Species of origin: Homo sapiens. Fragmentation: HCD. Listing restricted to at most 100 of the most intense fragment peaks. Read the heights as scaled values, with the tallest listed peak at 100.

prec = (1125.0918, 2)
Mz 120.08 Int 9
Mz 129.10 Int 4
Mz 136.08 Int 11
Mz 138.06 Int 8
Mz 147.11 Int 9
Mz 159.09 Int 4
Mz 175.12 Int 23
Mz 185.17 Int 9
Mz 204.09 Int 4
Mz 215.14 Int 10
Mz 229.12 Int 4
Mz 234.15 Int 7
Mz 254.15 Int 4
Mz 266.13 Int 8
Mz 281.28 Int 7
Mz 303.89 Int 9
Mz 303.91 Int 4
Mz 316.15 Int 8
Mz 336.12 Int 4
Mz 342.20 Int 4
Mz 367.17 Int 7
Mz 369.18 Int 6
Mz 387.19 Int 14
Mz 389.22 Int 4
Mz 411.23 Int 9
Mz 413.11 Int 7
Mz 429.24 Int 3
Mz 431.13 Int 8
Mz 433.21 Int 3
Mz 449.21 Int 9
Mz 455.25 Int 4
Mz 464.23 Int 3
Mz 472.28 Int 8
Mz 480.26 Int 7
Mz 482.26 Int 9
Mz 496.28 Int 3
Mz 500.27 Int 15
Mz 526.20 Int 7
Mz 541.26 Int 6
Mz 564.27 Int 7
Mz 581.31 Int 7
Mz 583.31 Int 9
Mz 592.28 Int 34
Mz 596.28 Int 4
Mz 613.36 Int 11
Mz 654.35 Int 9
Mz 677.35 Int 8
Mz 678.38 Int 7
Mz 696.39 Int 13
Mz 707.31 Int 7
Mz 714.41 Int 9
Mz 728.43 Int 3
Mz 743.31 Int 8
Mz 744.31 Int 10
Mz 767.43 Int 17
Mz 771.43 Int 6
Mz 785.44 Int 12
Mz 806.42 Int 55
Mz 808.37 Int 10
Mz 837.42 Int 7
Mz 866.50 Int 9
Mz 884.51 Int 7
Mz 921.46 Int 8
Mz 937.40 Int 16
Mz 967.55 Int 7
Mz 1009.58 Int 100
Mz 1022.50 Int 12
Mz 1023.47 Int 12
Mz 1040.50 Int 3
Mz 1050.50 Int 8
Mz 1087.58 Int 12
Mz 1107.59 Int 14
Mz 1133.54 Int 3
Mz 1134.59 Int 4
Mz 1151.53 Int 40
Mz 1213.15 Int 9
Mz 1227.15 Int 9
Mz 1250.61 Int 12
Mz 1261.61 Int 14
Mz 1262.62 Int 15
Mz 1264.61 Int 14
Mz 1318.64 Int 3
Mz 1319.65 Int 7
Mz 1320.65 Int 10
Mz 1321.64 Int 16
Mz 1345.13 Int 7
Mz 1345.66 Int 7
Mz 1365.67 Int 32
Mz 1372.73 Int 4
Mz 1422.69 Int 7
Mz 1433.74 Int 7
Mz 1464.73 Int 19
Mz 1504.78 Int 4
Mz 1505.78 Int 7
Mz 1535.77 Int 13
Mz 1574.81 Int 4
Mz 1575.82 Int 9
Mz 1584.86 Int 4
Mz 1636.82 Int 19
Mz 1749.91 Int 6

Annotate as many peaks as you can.
m/z 215.14: y2
m/z 254.15: b3-18
m/z 316.15: int(SLD)
m/z 342.20: int(LDL)
m/z 367.17: int(QTH)
m/z 369.18: b4-18
m/z 387.19: b4
m/z 429.24: int(SLDL)
m/z 464.23: int(PQTH)
m/z 472.28: a5
m/z 480.26: y4
m/z 482.26: b5-18
m/z 500.27: b5
m/z 581.31: y5
m/z 592.28: int(PQTHQ)
m/z 613.36: b6
m/z 696.39: b7-18
m/z 714.41: b7
m/z 767.43: b8-18
m/z 785.44: b8
m/z 806.42: y7
m/z 866.50: b9-18
m/z 884.51: b9
m/z 921.46: y8
m/z 967.55: b10-18
m/z 1022.50: y9
m/z 1133.54: y10-18
m/z 1151.53: y10
m/z 1264.61: y11
m/z 1365.67: y12
m/z 1464.73: y13
m/z 1535.77: y14
m/z 1636.82: y15
m/z 1749.91: y16

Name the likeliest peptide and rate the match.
{"ASLDLLTAVTIETDPQTHQPV": "secure, 99%"}

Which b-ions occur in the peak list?
b4, b5, b6, b7, b8 and b9.